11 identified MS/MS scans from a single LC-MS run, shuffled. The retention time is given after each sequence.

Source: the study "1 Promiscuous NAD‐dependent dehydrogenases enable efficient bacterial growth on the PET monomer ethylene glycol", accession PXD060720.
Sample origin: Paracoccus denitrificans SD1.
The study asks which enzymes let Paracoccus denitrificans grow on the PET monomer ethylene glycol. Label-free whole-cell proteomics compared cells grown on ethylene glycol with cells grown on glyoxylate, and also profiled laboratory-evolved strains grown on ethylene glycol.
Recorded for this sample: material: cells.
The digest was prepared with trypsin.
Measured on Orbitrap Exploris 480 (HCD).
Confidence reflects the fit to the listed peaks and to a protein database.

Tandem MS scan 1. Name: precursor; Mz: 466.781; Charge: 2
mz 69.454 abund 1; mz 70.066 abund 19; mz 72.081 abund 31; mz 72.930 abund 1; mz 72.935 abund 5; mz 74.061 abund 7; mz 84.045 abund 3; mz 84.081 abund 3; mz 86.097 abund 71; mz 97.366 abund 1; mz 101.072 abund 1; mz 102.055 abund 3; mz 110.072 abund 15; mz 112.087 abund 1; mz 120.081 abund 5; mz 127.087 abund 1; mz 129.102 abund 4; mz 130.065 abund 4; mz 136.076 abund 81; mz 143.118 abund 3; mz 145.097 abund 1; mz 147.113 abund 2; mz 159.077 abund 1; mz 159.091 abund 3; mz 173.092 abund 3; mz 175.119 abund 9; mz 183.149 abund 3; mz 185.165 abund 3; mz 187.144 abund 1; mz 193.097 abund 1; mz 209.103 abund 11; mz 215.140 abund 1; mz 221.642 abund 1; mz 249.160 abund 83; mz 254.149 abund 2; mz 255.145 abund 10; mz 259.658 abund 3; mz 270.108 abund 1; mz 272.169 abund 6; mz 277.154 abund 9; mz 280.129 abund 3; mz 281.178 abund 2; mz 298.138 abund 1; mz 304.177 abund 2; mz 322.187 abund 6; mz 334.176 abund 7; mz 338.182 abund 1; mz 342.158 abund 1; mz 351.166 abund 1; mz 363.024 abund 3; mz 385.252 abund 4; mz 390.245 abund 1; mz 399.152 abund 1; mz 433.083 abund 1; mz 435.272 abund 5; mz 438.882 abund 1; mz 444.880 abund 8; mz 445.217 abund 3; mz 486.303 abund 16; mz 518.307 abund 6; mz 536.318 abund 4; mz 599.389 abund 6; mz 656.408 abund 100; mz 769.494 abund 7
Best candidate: YIGLTLPR
Match confidence: very high, 99%
Fragment ions: [(175.119, "y1+"), (272.169, "y2+"), (385.252, "y3+"), (486.303, "y4+"), (599.389, "y5+"), (656.408, "y6+"), (769.494, "y7+"), (277.154, "b2+"), (334.176, "b3+"), (255.145, "y2-NH3+"), (249.160, "a2+"), (187.144, "int. LT-CO"), (215.140, "int. LT"), (70.066, "P immonium"), (74.061, "T immonium"), (86.097, "L/I immonium"), (112.087, "R-NH3 immonium"), (136.076, "Y immonium")]
Recorded at 61.0 min

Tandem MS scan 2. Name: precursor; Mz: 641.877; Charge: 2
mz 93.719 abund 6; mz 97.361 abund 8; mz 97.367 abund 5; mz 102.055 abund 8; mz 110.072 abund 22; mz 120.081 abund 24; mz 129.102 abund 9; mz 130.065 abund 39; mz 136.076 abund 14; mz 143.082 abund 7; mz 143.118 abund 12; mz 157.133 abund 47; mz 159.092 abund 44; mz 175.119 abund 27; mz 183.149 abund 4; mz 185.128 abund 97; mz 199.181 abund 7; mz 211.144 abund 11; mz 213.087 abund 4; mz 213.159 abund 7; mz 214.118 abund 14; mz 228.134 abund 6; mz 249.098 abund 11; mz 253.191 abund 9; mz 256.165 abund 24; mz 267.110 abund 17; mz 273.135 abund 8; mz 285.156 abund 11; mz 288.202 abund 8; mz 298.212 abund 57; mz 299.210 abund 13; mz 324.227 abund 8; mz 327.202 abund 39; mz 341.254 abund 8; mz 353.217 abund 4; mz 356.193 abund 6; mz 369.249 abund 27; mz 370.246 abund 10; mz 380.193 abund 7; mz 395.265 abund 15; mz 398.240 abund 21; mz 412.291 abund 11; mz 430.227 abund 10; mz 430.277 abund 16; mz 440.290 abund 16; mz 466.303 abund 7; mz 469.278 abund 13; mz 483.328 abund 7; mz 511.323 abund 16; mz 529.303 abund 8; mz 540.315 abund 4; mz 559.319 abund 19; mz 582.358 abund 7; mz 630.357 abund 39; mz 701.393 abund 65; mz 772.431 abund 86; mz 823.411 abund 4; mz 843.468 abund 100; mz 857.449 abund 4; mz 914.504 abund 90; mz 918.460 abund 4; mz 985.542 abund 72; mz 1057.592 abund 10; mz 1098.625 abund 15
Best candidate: ALLAAAAAAEAALR
Match confidence: very high, 99%
Fragment ions: [(175.119, "y1+"), (288.202, "y2+"), (430.277, "y4+"), (559.319, "y5+"), (630.357, "y6+"), (701.393, "y7+"), (772.431, "y8+"), (843.468, "y9+"), (914.504, "y10+"), (985.542, "y11+"), (1098.625, "y12+"), (185.128, "b2+"), (298.212, "b3+"), (369.249, "b4+"), (440.290, "b5+"), (511.323, "b6+"), (582.358, "b7+"), (157.133, "a2+"), (341.254, "a4+"), (412.291, "a5+"), (483.328, "a6+"), (143.082, "int. AA"), (214.118, "int. AAA"), (256.165, "int. LAA"), (285.156, "int. AAAA"), (327.202, "int. LAAA"), (102.055, "E immonium")]
Recorded at 80.1 min

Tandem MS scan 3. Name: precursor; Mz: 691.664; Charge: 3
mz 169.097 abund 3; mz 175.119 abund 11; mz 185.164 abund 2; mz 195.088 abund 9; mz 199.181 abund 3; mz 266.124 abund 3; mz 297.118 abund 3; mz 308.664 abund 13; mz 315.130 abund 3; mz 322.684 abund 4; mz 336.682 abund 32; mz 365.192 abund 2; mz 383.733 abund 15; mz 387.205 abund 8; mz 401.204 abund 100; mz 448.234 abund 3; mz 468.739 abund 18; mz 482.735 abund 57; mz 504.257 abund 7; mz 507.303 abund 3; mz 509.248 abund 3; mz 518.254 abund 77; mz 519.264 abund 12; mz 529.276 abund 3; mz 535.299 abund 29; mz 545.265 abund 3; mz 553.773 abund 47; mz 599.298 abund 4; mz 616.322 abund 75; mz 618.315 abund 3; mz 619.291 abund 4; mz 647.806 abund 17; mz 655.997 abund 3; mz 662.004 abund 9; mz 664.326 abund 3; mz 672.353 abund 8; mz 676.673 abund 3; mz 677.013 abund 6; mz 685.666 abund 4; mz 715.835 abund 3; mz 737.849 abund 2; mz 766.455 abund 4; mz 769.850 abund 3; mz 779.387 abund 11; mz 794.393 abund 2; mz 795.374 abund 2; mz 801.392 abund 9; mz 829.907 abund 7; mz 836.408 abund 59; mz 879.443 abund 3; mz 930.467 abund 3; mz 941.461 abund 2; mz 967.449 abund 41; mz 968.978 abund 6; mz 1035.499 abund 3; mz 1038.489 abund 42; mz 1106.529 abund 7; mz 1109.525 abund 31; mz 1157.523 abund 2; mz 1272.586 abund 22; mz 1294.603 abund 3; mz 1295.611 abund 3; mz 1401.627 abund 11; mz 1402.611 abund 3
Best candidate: HGAVGLHEYAAMGYPAAAMR
Match confidence: very high, 99%
Fragment ions: [(175.119, "y1+"), (448.234, "y4+"), (519.264, "y5+"), (616.322, "y6+"), (308.664, "y6++"), (779.387, "y7+"), (836.408, "y8+"), (967.449, "y9+"), (1038.489, "y10+"), (1109.525, "y11+"), (1272.586, "y12+"), (1401.627, "y13+"), (769.850, "y14++"), (195.088, "b2+"), (266.124, "b3+"), (365.192, "b4+"), (535.299, "b6+"), (672.353, "b7+"), (336.682, "b7++"), (801.392, "b8+"), (401.204, "b8++"), (482.735, "b9++"), (1035.499, "b10+"), (518.254, "b10++"), (1106.529, "b11+"), (553.773, "b11++"), (619.291, "b12++"), (1294.603, "b13+"), (647.806, "b13++"), (599.298, "y6-NH3+"), (509.248, "b10-H2O++"), (507.303, "a6+"), (685.666, "precursor-H2O+++"), (169.097, "int. PA"), (1295.611, "b13+ 13C")]
Recorded at 52.6 min

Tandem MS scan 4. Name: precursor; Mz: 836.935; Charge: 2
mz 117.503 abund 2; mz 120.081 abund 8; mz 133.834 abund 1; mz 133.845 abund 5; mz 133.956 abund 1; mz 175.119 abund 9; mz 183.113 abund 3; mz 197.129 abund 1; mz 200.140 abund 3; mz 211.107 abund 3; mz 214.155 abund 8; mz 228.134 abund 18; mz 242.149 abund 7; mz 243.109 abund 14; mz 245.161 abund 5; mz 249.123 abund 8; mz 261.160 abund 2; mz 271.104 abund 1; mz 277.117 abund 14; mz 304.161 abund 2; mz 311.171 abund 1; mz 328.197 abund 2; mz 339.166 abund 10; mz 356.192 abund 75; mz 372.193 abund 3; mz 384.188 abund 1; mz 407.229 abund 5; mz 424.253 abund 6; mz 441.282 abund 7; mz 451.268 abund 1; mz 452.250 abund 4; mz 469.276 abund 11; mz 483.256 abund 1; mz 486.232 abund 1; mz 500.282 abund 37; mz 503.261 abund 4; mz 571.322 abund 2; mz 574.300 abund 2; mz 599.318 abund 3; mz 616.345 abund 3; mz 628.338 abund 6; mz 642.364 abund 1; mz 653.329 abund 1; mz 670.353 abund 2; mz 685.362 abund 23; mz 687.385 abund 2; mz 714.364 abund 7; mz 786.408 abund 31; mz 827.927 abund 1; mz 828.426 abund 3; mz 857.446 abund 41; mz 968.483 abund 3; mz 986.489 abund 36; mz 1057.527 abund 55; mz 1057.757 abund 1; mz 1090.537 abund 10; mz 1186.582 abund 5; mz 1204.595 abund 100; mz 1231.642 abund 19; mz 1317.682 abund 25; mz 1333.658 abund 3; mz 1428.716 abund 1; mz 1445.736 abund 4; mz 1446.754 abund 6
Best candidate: LNQIFAEATGQPVER
Match confidence: very high, 99%
Fragment ions: [(175.119, "y1+"), (304.161, "y2+"), (500.282, "y4+"), (628.338, "y5+"), (685.362, "y6+"), (786.408, "y7+"), (857.446, "y8+"), (986.489, "y9+"), (1057.527, "y10+"), (1204.595, "y11+"), (1317.682, "y12+"), (1445.736, "y13+"), (228.134, "b2+"), (356.192, "b3+"), (469.276, "b4+"), (616.345, "b5+"), (687.385, "b6+"), (483.256, "y4-NH3+"), (968.483, "y9-H2O+"), (1186.582, "y11-H2O+"), (1428.716, "y13-NH3+"), (714.364, "y13-H2O++"), (211.107, "b2-NH3+"), (339.166, "b3-NH3+"), (451.268, "b4-H2O+"), (452.250, "b4-NH3+"), (599.318, "b5-NH3+"), (670.353, "b6-NH3+"), (200.140, "a2+"), (328.197, "a3+"), (441.282, "a4+"), (827.927, "precursor-H2O++"), (828.426, "precursor-NH3++"), (197.129, "int. PV"), (214.155, "int. QI-CO"), (242.149, "int. QI"), (243.109, "int. NQ"), (261.160, "int. IF"), (384.188, "int. TGQP"), (503.261, "int. NQIF"), (120.081, "F immonium")]
Recorded at 54.2 min

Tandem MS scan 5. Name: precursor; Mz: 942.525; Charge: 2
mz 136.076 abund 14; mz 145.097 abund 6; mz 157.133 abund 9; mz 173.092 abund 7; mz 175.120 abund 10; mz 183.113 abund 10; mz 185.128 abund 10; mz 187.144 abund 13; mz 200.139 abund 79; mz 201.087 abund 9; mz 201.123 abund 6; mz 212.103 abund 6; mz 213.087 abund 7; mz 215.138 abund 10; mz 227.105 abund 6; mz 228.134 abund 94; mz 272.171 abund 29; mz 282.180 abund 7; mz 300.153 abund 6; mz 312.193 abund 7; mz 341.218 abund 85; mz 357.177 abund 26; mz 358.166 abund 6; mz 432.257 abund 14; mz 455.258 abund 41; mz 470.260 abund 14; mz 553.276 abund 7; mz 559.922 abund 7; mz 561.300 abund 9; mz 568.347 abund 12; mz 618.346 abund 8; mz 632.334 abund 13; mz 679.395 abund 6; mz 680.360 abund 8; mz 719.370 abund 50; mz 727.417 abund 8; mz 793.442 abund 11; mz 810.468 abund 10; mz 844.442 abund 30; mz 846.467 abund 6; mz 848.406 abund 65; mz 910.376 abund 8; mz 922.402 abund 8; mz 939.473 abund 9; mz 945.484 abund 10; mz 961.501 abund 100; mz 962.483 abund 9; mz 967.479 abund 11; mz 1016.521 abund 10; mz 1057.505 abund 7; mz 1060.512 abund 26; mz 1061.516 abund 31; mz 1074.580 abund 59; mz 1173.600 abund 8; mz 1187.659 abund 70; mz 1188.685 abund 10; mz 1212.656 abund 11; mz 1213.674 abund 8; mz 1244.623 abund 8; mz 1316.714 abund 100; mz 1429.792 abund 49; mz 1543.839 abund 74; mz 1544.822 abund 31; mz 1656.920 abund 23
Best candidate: NLLNIELLLESAEGTRV
Match confidence: very high, 99%
Fragment ions: [(432.257, "y4+"), (561.300, "y5+"), (632.334, "y6+"), (719.370, "y7+"), (848.406, "y8+"), (961.501, "y9+"), (1074.580, "y10+"), (1187.659, "y11+"), (1316.714, "y12+"), (1429.792, "y13+"), (1543.839, "y14+"), (1656.920, "y15+"), (228.134, "b2+"), (341.218, "b3+"), (455.258, "b4+"), (568.347, "b5+"), (810.468, "b7+"), (680.360, "b6-NH3+"), (793.442, "b7-NH3+"), (200.139, "a2+"), (173.092, "int. AE-CO"), (201.087, "int. AE"), (357.177, "int. NIE"), (470.260, "int. LNIE")]
Recorded at 111.5 min

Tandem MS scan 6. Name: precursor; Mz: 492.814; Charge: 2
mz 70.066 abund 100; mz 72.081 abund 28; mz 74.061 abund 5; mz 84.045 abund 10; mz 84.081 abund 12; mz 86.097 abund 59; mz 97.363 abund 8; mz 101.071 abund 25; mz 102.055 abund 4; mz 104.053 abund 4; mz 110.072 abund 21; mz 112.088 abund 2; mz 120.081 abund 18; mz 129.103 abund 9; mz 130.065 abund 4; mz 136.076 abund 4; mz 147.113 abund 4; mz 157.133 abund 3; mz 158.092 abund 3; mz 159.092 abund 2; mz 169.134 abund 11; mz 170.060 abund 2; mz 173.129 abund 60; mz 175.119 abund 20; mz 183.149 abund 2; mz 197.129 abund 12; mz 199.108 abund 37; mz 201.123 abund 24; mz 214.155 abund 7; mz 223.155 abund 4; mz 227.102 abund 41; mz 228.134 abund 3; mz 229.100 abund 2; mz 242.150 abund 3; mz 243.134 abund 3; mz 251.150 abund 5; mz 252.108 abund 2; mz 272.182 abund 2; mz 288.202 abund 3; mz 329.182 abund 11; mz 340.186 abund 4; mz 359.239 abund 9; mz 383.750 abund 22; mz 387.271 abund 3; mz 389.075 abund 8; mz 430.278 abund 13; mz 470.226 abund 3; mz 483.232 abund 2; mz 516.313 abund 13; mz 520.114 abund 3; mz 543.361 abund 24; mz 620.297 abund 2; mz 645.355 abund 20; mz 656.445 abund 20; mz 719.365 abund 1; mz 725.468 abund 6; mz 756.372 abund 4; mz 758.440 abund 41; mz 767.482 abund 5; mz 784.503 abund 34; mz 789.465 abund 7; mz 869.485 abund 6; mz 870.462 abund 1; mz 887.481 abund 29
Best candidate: TVQILAALR
Match confidence: very high, 99%
Fragment ions: [(175.119, "y1+"), (288.202, "y2+"), (359.239, "y3+"), (430.278, "y4+"), (543.361, "y5+"), (272.182, "y5++"), (656.445, "y6+"), (784.503, "y7+"), (201.123, "b2+"), (329.182, "b3+"), (158.092, "y1-NH3+"), (767.482, "y7-NH3+"), (74.061, "a1+"), (173.129, "a2+"), (72.081, "V immonium"), (84.045, "Q-NH3 immonium"), (86.097, "L/I immonium"), (101.071, "Q immonium"), (112.088, "R-NH3 immonium")]
Recorded at 66.4 min

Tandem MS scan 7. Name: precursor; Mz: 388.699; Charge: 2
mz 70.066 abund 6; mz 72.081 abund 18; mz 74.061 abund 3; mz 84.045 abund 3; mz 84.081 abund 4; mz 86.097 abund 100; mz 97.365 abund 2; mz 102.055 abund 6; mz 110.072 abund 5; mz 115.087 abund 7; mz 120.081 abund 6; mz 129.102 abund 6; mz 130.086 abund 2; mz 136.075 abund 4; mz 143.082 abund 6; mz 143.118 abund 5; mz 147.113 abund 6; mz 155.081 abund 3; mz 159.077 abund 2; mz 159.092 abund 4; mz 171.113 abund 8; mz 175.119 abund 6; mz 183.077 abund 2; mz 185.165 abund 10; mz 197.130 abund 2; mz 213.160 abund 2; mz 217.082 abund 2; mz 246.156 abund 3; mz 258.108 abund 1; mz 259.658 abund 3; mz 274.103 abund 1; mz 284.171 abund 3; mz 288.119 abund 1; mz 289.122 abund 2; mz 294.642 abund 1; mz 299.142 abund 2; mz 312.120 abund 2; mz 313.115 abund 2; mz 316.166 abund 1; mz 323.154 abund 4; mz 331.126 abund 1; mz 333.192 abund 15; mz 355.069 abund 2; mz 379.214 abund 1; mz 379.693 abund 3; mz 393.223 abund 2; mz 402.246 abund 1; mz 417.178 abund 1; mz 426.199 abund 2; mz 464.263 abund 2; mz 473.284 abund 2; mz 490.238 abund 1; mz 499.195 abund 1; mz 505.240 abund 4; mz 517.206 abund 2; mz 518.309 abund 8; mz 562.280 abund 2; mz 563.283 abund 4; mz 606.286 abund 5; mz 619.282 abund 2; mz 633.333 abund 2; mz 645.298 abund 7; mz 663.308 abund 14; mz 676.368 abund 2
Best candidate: LGTGDWK
Match confidence: very high, 99%
Fragment ions: [(147.113, "y1+"), (333.192, "y2+"), (505.240, "y4+"), (606.286, "y5+"), (663.308, "y6+"), (171.113, "b2+"), (129.102, "y1-H2O+"), (130.086, "y1-NH3+"), (316.166, "y2-NH3+"), (294.642, "y5-H2O++"), (645.298, "y6-H2O+"), (323.154, "y6-H2O++"), (426.199, "b5-H2O+"), (143.118, "a2+"), (379.693, "precursor-H2O++"), (159.077, "int. GT"), (274.103, "int. TGD"), (331.126, "int. GTGD"), (74.061, "T immonium"), (84.081, "K-NH3 immonium"), (86.097, "L/I immonium"), (159.092, "W immonium")]
Recorded at 24.4 min

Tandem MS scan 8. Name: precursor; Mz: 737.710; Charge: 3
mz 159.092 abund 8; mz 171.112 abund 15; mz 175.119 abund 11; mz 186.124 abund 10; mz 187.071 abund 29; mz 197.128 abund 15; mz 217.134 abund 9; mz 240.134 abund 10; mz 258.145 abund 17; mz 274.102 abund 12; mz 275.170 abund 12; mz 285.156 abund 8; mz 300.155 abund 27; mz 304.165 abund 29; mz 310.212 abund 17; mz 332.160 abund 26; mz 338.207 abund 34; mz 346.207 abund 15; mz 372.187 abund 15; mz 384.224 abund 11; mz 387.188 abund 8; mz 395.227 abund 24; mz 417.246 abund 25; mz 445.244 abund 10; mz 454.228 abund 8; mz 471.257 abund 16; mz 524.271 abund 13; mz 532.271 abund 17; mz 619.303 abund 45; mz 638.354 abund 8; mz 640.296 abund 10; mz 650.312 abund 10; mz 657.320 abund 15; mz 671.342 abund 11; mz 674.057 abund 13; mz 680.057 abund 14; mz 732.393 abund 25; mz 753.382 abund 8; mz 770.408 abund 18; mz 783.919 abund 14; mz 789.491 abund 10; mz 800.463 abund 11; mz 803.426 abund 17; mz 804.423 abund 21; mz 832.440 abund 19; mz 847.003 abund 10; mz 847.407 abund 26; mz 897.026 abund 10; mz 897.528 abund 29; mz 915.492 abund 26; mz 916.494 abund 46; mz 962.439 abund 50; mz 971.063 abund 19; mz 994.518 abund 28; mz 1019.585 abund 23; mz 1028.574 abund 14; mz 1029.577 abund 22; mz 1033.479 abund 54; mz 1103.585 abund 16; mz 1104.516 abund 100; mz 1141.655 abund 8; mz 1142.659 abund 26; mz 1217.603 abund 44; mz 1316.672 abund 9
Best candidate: [Gln->pyro-Glu]-QIIGESGLNVIAADDLSDAAQK
Match confidence: very high, 99%
Fragment ions: [(275.170, "y2+"), (346.207, "y3+"), (417.246, "y4+"), (532.271, "y5+"), (619.303, "y6+"), (732.393, "y7+"), (847.407, "y8+"), (962.439, "y9+"), (1033.479, "y10+"), (1104.516, "y11+"), (1217.603, "y12+"), (1316.672, "y13+"), (338.207, "b3+"), (395.227, "b4+"), (524.271, "b5+"), (994.518, "b10+"), (258.145, "y2-NH3+"), (650.312, "b7-H2O+"), (197.128, "a2+"), (310.212, "a3+"), (171.112, "int. IG"), (187.071, "int. GE"), (274.102, "int. GES"), (285.156, "int. GLN"), (300.155, "int. IGE"), (372.187, "int. SGLN"), (384.224, "int. GLNV"), (387.188, "int. IGES")]
Recorded at 94.6 min

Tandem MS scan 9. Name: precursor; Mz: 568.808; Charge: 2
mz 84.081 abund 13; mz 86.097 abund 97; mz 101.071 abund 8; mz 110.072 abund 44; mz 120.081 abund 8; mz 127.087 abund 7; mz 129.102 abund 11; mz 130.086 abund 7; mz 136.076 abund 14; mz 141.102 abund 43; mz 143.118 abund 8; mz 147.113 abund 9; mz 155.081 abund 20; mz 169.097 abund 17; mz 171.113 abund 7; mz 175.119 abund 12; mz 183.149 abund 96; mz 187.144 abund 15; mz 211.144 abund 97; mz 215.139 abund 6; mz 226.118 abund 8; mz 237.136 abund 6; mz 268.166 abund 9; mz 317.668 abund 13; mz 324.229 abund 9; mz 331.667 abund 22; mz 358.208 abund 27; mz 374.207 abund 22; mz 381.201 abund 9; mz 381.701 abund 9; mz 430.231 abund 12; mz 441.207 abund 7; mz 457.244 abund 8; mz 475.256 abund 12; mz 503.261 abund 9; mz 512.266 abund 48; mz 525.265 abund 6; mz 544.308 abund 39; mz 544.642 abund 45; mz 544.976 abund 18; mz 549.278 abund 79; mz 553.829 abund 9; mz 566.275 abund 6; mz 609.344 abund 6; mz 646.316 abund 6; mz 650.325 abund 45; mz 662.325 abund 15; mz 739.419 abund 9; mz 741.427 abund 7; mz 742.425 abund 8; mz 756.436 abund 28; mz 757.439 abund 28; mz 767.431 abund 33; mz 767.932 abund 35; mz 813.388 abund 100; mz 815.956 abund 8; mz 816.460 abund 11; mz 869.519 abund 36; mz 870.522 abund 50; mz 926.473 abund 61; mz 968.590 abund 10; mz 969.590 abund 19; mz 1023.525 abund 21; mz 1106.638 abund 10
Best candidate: IPLYTPGYGR
Match confidence: very high, 99%
Fragment ions: [(175.119, "y1+"), (549.278, "y5+"), (650.325, "y6+"), (813.388, "y7+"), (926.473, "y8+"), (1023.525, "y9+"), (512.266, "y9++"), (211.144, "b2+"), (324.229, "b3+"), (503.261, "y9-H2O++"), (183.149, "a2+"), (127.087, "int. PG-CO"), (155.081, "int. PG"), (374.207, "int. PLY"), (475.256, "int. PLYT"), (86.097, "L/I immonium"), (136.076, "Y immonium")]
Recorded at 46.7 min

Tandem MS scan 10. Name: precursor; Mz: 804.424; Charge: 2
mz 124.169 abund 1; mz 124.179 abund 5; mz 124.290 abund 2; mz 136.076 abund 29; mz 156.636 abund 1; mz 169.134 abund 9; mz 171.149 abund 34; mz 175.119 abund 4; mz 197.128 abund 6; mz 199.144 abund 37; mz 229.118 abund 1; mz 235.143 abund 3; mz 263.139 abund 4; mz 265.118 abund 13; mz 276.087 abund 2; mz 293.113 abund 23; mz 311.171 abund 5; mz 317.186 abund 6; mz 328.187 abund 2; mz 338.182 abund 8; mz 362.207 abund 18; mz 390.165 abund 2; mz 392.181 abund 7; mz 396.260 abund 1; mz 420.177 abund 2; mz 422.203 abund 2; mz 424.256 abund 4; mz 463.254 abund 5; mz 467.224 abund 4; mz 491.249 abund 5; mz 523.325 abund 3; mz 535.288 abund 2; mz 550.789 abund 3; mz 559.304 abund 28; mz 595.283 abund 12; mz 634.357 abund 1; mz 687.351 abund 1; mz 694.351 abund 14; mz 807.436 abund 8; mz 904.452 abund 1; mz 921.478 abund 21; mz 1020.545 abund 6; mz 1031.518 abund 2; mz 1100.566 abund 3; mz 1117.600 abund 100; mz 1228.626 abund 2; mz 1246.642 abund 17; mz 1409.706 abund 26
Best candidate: VVYEPVNLVQEYR
Match confidence: very high, 99%
Fragment ions: [(175.119, "y1+"), (338.182, "y2+"), (467.224, "y3+"), (595.283, "y4+"), (694.351, "y5+"), (807.436, "y6+"), (921.478, "y7+"), (1020.545, "y8+"), (1117.600, "y9+"), (559.304, "y9++"), (1246.642, "y10+"), (1409.706, "y11+"), (199.144, "b2+"), (362.207, "b3+"), (491.249, "b4+"), (904.452, "y7-NH3+"), (1100.566, "y9-NH3+"), (550.789, "y9-NH3++"), (1228.626, "y10-H2O+"), (171.149, "a2+"), (463.254, "a4+"), (169.134, "int. PV-CO"), (197.128, "int. PV"), (235.143, "int. VY-CO"), (263.139, "int. VY"), (265.118, "int. YE-CO"), (293.113, "int. YE"), (311.171, "int. PVN"), (390.165, "int. YEP"), (392.181, "int. VYE"), (424.256, "int. PVNL"), (523.325, "int. PVNLV"), (136.076, "Y immonium")]
Recorded at 68.2 min

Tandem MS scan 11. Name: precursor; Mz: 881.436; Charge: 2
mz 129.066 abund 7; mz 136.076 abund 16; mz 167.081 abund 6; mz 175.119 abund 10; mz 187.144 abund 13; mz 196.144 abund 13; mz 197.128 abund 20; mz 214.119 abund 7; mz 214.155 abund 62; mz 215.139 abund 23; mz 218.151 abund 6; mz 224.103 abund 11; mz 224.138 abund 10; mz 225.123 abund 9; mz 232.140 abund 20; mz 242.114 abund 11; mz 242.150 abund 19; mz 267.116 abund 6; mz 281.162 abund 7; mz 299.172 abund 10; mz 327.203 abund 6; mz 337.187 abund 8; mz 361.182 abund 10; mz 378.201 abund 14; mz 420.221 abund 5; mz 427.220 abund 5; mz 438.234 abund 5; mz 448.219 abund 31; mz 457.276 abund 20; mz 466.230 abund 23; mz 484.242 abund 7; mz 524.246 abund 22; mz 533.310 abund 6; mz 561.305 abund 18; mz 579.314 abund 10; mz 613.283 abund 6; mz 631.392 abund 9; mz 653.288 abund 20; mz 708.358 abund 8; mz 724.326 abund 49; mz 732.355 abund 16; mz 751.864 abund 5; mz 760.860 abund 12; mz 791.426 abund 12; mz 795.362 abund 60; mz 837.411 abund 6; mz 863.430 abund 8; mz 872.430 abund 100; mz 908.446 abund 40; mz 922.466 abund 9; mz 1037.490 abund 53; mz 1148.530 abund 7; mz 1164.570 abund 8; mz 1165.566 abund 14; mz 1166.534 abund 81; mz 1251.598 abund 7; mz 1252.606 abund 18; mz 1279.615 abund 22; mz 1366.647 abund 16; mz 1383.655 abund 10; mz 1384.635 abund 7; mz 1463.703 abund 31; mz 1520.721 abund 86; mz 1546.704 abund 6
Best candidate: QIGPSLEELAAEYEGR
Match confidence: very high, 99%
Fragment ions: [(175.119, "y1+"), (232.140, "y2+"), (361.182, "y3+"), (524.246, "y4+"), (653.288, "y5+"), (724.326, "y6+"), (795.362, "y7+"), (908.446, "y8+"), (1037.490, "y9+"), (1166.534, "y10+"), (1279.615, "y11+"), (1366.647, "y12+"), (1463.703, "y13+"), (732.355, "y13++"), (1520.721, "y14+"), (760.860, "y14++"), (242.150, "b2+"), (299.172, "b3+"), (1148.530, "y10-H2O+"), (751.864, "y14-H2O++"), (224.138, "b2-H2O+"), (225.123, "b2-NH3+"), (281.162, "b3-H2O+"), (466.230, "b5-NH3+"), (579.314, "b6-NH3+"), (708.358, "b7-NH3+"), (214.155, "a2+"), (872.430, "precursor-H2O++"), (224.103, "int. GPS-H2O"), (242.114, "int. GPS"), (427.220, "int. PSLE"), (136.076, "Y immonium")]
Recorded at 83.6 min